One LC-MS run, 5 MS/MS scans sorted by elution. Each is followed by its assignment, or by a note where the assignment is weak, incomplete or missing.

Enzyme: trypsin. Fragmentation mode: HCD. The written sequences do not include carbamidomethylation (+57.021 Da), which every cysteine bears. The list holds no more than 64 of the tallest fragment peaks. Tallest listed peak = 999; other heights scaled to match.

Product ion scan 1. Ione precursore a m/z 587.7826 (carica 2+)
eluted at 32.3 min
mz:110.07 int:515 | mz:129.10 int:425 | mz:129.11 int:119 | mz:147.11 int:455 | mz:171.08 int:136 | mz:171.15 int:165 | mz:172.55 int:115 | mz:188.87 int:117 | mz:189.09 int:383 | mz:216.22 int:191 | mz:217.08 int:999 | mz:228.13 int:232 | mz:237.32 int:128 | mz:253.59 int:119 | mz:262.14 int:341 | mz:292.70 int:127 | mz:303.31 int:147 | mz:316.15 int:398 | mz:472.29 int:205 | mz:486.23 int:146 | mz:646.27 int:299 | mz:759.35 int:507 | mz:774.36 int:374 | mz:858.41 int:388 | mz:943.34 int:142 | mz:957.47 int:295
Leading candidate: SEVVLCSHDK with an M+1 precursor, high
Formula: C48H80N14O18S | Theoretical neutral mass: 1172.5496 Da | Neutral mass: 1173.551 Da (M+1 peak) | Residues whose order the peaks leave open: S1-E2, S7-H8
Peak identities:
mz:110.07 int:515 [imm(H)] | mz:129.10 int:425 [y1-H2O] | mz:129.11 int:119 [?] | mz:147.11 int:455 [y1] | mz:171.08 int:136 [?] | mz:171.15 int:165 [?] | mz:172.55 int:115 [?] | mz:188.87 int:117 [?] | mz:189.09 int:383 [a2] | mz:216.22 int:191 [?] | mz:217.08 int:999 [b2] | mz:228.13 int:232 [?] | mz:237.32 int:128 [?] | mz:253.59 int:119 [?] | mz:262.14 int:341 [y2] | mz:292.70 int:127 [?] | mz:303.31 int:147 [?] | mz:316.15 int:398 [b3] | mz:472.29 int:205 [?] | mz:486.23 int:146 [y4] | mz:646.27 int:299 [y5] | mz:759.35 int:507 [y6] | mz:774.36 int:374 [?] | mz:858.41 int:388 [y7] | mz:943.34 int:142 [?] | mz:957.47 int:295 [y8]

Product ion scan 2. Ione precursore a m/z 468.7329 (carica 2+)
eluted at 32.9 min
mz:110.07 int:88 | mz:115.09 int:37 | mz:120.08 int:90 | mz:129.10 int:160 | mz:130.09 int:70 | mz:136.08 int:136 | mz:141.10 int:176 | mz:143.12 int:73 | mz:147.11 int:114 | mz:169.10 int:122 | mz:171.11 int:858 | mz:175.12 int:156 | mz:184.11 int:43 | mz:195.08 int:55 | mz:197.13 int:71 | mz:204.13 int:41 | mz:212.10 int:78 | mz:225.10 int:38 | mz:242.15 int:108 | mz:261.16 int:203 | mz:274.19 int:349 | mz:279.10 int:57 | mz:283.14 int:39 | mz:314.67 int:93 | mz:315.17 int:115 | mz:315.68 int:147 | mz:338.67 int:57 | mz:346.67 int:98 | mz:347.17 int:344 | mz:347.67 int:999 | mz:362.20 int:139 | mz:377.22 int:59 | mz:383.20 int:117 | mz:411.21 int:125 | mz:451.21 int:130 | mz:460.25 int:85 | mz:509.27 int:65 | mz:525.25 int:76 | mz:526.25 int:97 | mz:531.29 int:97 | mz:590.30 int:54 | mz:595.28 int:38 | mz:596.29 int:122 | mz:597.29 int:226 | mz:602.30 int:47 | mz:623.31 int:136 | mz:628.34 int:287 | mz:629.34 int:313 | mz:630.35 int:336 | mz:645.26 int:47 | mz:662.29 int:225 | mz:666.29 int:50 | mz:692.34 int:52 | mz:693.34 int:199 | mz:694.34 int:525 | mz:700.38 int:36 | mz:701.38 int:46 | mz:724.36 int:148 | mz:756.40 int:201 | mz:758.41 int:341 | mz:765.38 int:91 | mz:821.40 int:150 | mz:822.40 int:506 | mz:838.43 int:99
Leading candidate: NPTNFTGGK with an M+1 precursor, fairly high
Formula: C40H62N12O14 | Theoretical neutral mass: 934.4508 Da | Neutral mass: 935.451 Da (M+1 peak) | Residues whose order the peaks leave open: none
Peak identities:
mz:110.07 int:88 [?] | mz:115.09 int:37 [?] | mz:120.08 int:90 [imm(F)] | mz:129.10 int:160 [y1-H2O] | mz:130.09 int:70 [y1-NH3] | mz:136.08 int:136 [?] | mz:141.10 int:176 [?] | mz:143.12 int:73 [?] | mz:147.11 int:114 [y1] | mz:169.10 int:122 [?] | mz:171.11 int:858 [?] | mz:175.12 int:156 [?] | mz:184.11 int:43 [a2] | mz:195.08 int:55 [b2-NH3] | mz:197.13 int:71 [?] | mz:204.13 int:41 [y2] | mz:212.10 int:78 [b2] | mz:225.10 int:38 [?] | mz:242.15 int:108 [?] | mz:261.16 int:203 [y3] | mz:274.19 int:349 [?] | mz:279.10 int:57 [?] | mz:283.14 int:39 [?] | mz:314.67 int:93 [?] | mz:315.17 int:115 [?] | mz:315.68 int:147 [?] | mz:338.67 int:57 [?] | mz:346.67 int:98 [?] | mz:347.17 int:344 [?] | mz:347.67 int:999 [?] | mz:362.20 int:139 [y4] | mz:377.22 int:59 [?] | mz:383.20 int:117 [?] | mz:411.21 int:125 [y8++] | mz:451.21 int:130 [?] | mz:460.25 int:85 [?] | mz:509.27 int:65 [y5] | mz:525.25 int:76 [?] | mz:526.25 int:97 [?] | mz:531.29 int:97 [?] | mz:590.30 int:54 [?] | mz:595.28 int:38 [?] | mz:596.29 int:122 [?] | mz:597.29 int:226 [?] | mz:602.30 int:47 [?] | mz:623.31 int:136 [y6] | mz:628.34 int:287 [?] | mz:629.34 int:313 [?] | mz:630.35 int:336 [?] | mz:645.26 int:47 [?] | mz:662.29 int:225 [?] | mz:666.29 int:50 [?] | mz:692.34 int:52 [?] | mz:693.34 int:199 [?] | mz:694.34 int:525 [?] | mz:700.38 int:36 [?] | mz:701.38 int:46 [?] | mz:724.36 int:148 [y7] | mz:756.40 int:201 [?] | mz:758.41 int:341 [?] | mz:765.38 int:91 [?] | mz:821.40 int:150 [?] | mz:822.40 int:506 [?] | mz:838.43 int:99 [?]

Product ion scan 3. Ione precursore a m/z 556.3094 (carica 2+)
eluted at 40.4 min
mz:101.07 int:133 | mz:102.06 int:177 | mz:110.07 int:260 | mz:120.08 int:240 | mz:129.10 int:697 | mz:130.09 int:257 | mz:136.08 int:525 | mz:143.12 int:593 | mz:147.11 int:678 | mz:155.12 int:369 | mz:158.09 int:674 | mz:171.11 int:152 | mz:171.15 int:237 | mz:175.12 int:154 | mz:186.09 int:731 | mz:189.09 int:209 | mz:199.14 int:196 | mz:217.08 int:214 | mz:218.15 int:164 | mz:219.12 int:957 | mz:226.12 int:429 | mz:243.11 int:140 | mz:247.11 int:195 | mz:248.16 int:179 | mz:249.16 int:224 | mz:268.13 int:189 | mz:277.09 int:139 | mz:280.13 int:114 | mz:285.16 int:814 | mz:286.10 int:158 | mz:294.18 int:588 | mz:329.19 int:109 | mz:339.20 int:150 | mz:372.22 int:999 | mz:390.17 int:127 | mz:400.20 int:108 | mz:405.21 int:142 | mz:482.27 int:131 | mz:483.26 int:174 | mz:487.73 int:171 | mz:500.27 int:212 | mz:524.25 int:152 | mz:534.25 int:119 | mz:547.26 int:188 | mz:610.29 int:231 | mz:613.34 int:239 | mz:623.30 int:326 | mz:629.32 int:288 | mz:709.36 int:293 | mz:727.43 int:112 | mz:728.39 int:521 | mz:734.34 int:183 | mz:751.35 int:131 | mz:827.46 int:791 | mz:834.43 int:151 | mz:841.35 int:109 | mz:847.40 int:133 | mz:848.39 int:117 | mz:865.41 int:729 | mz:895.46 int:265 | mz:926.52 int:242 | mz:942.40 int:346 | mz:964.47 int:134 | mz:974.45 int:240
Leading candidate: NAVVVEQPQK, high
Formula: C48H82N14O16 | Theoretical neutral mass: 1110.6033 Da | Neutral mass: 1110.604 Da | Residues whose order the peaks leave open: N1-A2, E6-Q7, P8-Q9
Peak identities:
mz:101.07 int:133 [imm(Q)] | mz:102.06 int:177 [imm(E)] | mz:110.07 int:260 [?] | mz:120.08 int:240 [?] | mz:129.10 int:697 [y1-H2O] | mz:130.09 int:257 [y1-NH3] | mz:136.08 int:525 [?] | mz:143.12 int:593 [?] | mz:147.11 int:678 [y1] | mz:155.12 int:369 [?] | mz:158.09 int:674 [a2] | mz:171.11 int:152 [?] | mz:171.15 int:237 [?] | mz:175.12 int:154 [?] | mz:186.09 int:731 [b2] | mz:189.09 int:209 [?] | mz:199.14 int:196 [?] | mz:217.08 int:214 [?] | mz:218.15 int:164 [?] | mz:219.12 int:957 [?] | mz:226.12 int:429 [?] | mz:243.11 int:140 [?] | mz:247.11 int:195 [?] | mz:248.16 int:179 [?] | mz:249.16 int:224 [?] | mz:268.13 int:189 [b3-NH3] | mz:277.09 int:139 [?] | mz:280.13 int:114 [?] | mz:285.16 int:814 [b3] | mz:286.10 int:158 [?] | mz:294.18 int:588 [?] | mz:329.19 int:109 [?] | mz:339.20 int:150 [?] | mz:372.22 int:999 [y3] | mz:390.17 int:127 [?] | mz:400.20 int:108 [?] | mz:405.21 int:142 [?] | mz:482.27 int:131 [y4-H2O] | mz:483.26 int:174 [y4-NH3] | mz:487.73 int:171 [?] | mz:500.27 int:212 [?] | mz:524.25 int:152 [?] | mz:534.25 int:119 [?] | mz:547.26 int:188 [?] | mz:610.29 int:231 [?] | mz:613.34 int:239 [?] | mz:623.30 int:326 [?] | mz:629.32 int:288 [y5] | mz:709.36 int:293 [?] | mz:727.43 int:112 [?] | mz:728.39 int:521 [y6] | mz:734.34 int:183 [?] | mz:751.35 int:131 [?] | mz:827.46 int:791 [y7] | mz:834.43 int:151 [?] | mz:841.35 int:109 [?] | mz:847.40 int:133 [?] | mz:848.39 int:117 [?] | mz:865.41 int:729 [?] | mz:895.46 int:265 [?] | mz:926.52 int:242 [y8] | mz:942.40 int:346 [?] | mz:964.47 int:134 [?] | mz:974.45 int:240 [?]

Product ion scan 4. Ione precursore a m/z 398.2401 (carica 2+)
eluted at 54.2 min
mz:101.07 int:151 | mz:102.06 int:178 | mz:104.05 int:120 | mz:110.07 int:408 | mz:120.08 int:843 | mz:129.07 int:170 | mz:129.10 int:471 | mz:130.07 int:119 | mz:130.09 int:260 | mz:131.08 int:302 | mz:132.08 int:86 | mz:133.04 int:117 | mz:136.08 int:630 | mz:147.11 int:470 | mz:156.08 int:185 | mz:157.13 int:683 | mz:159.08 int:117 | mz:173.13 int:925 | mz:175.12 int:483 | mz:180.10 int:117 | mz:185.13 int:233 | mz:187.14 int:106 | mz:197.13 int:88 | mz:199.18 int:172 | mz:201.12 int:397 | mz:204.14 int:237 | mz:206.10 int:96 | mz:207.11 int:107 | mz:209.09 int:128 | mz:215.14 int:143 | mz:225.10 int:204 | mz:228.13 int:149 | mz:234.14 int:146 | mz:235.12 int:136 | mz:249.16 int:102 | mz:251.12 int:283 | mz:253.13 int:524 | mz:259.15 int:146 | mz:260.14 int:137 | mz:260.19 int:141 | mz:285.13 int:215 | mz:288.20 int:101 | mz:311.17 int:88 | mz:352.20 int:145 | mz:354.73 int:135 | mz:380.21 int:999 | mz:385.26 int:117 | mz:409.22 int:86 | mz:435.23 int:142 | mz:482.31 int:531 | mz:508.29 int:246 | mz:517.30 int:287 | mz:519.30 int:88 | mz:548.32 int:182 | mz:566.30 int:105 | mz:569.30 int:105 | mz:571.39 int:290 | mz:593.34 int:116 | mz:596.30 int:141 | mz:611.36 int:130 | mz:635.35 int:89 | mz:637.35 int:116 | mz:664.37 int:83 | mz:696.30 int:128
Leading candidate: AIEPPLR, medium
Neutral mass: 794.466 Da
Peak identities:
mz:101.07 int:151 [?] | mz:102.06 int:178 [imm(E)] | mz:104.05 int:120 [?] | mz:110.07 int:408 [?] | mz:120.08 int:843 [?] | mz:129.07 int:170 [?] | mz:129.10 int:471 [?] | mz:130.07 int:119 [?] | mz:130.09 int:260 [?] | mz:131.08 int:302 [?] | mz:132.08 int:86 [?] | mz:133.04 int:117 [?] | mz:136.08 int:630 [?] | mz:147.11 int:470 [?] | mz:156.08 int:185 [?] | mz:157.13 int:683 [a2] | mz:159.08 int:117 [?] | mz:173.13 int:925 [?] | mz:175.12 int:483 [y1] | mz:180.10 int:117 [?] | mz:185.13 int:233 [b2] | mz:187.14 int:106 [?] | mz:197.13 int:88 [?] | mz:199.18 int:172 [?] | mz:201.12 int:397 [?] | mz:204.14 int:237 [?] | mz:206.10 int:96 [?] | mz:207.11 int:107 [?] | mz:209.09 int:128 [?] | mz:215.14 int:143 [?] | mz:225.10 int:204 [?] | mz:228.13 int:149 [?] | mz:234.14 int:146 [?] | mz:235.12 int:136 [?] | mz:249.16 int:102 [?] | mz:251.12 int:283 [?] | mz:253.13 int:524 [?] | mz:259.15 int:146 [?] | mz:260.14 int:137 [?] | mz:260.19 int:141 [?] | mz:285.13 int:215 [?] | mz:288.20 int:101 [y2] | mz:311.17 int:88 [?] | mz:352.20 int:145 [?] | mz:354.73 int:135 [?] | mz:380.21 int:999 [?] | mz:385.26 int:117 [y3] | mz:409.22 int:86 [?] | mz:435.23 int:142 [?] | mz:482.31 int:531 [y4] | mz:508.29 int:246 [?] | mz:517.30 int:287 [?] | mz:519.30 int:88 [?] | mz:548.32 int:182 [?] | mz:566.30 int:105 [?] | mz:569.30 int:105 [?] | mz:571.39 int:290 [?] | mz:593.34 int:116 [y5-H2O] | mz:596.30 int:141 [?] | mz:611.36 int:130 [y5] | mz:635.35 int:89 [?] | mz:637.35 int:116 [?] | mz:664.37 int:83 [?] | mz:696.30 int:128 [?]

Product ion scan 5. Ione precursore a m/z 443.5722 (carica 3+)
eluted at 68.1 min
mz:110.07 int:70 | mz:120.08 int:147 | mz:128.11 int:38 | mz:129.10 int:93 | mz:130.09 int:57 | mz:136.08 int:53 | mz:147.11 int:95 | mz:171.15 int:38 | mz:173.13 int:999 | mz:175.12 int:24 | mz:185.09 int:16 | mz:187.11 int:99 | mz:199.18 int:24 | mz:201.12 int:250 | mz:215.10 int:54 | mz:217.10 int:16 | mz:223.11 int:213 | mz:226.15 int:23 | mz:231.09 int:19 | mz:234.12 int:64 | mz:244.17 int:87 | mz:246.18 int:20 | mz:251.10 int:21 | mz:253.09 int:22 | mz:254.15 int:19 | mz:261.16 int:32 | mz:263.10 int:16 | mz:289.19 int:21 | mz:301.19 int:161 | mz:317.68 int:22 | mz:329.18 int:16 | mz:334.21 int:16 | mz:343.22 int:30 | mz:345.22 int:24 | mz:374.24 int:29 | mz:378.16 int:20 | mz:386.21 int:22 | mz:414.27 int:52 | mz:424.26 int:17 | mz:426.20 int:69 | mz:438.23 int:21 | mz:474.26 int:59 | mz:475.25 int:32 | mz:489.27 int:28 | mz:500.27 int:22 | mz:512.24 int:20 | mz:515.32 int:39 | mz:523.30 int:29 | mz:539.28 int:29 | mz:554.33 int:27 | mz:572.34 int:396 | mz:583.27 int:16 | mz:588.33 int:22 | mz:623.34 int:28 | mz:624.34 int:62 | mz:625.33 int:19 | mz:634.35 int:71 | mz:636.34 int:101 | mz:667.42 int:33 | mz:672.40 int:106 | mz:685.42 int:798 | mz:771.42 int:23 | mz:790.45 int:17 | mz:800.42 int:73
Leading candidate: QSILDHPVGSFK with an M+1 precursor, medium
Neutral mass: 1327.695 Da (M+1 peak)
Peak identities:
mz:110.07 int:70 [imm(H)] | mz:120.08 int:147 [imm(F)] | mz:128.11 int:38 [?] | mz:129.10 int:93 [y1-H2O] | mz:130.09 int:57 [y1-NH3] | mz:136.08 int:53 [?] | mz:147.11 int:95 [y1] | mz:171.15 int:38 [?] | mz:173.13 int:999 [?] | mz:175.12 int:24 [?] | mz:185.09 int:16 [?] | mz:187.11 int:99 [?] | mz:199.18 int:24 [?] | mz:201.12 int:250 [?] | mz:215.10 int:54 [?] | mz:217.10 int:16 [?] | mz:223.11 int:213 [?] | mz:226.15 int:23 [?] | mz:231.09 int:19 [?] | mz:234.12 int:64 [?] | mz:244.17 int:87 [?] | mz:246.18 int:20 [?] | mz:251.10 int:21 [?] | mz:253.09 int:22 [?] | mz:254.15 int:19 [?] | mz:261.16 int:32 [?] | mz:263.10 int:16 [?] | mz:289.19 int:21 [?] | mz:301.19 int:161 [a3] | mz:317.68 int:22 [y6++] | mz:329.18 int:16 [b3] | mz:334.21 int:16 [?] | mz:343.22 int:30 [?] | mz:345.22 int:24 [?] | mz:374.24 int:29 [?] | mz:378.16 int:20 [?] | mz:386.21 int:22 [y7++] | mz:414.27 int:52 [?] | mz:424.26 int:17 [b4-H2O] | mz:426.20 int:69 [?] | mz:438.23 int:21 [y4] | mz:474.26 int:59 [?] | mz:475.25 int:32 [?] | mz:489.27 int:28 [?] | mz:500.27 int:22 [y9++] | mz:512.24 int:20 [?] | mz:515.32 int:39 [?] | mz:523.30 int:29 [?] | mz:539.28 int:29 [b5-H2O] | mz:554.33 int:27 [?] | mz:572.34 int:396 [?] | mz:583.27 int:16 [?] | mz:588.33 int:22 [?] | mz:623.34 int:28 [?] | mz:624.34 int:62 [?] | mz:625.33 int:19 [?] | mz:634.35 int:71 [y6] | mz:636.34 int:101 [?] | mz:667.42 int:33 [?] | mz:672.40 int:106 [?] | mz:685.42 int:798 [?] | mz:771.42 int:23 [y7] | mz:790.45 int:17 [?] | mz:800.42 int:73 [?]